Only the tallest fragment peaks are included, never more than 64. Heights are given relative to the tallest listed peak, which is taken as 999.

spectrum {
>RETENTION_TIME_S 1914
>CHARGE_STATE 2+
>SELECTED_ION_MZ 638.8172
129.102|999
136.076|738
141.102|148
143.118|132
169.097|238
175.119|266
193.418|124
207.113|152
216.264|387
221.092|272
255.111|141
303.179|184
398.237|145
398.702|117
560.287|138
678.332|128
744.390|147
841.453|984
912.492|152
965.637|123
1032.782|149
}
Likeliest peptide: YGGSAPALQEGAR [99%]
Calculated monoisotopic mass: 1275.6208 Da
Intensity explained: 51%
Backbone bonds with an ion: 5 of 12
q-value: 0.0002
Precursor neutral mass: 1275.620 Da
Fragment ions:
- 175.119: y_1 +R
- 303.179: y_3 +GA
- 841.453: y_8
- 912.492: y_9 +A
- 221.092: b_2 +YG
- 141.102: int(AP-CO)
- 169.097: int(AP)
- 136.076: immonium Y

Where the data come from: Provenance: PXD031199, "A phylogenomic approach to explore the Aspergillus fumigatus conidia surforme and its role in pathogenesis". Conditions of this sample: material: conidial surface peptides (trypsin shaving); medium: potato dextrose agar. enzyme=trypsin. The instrument used was Q Exactive HF.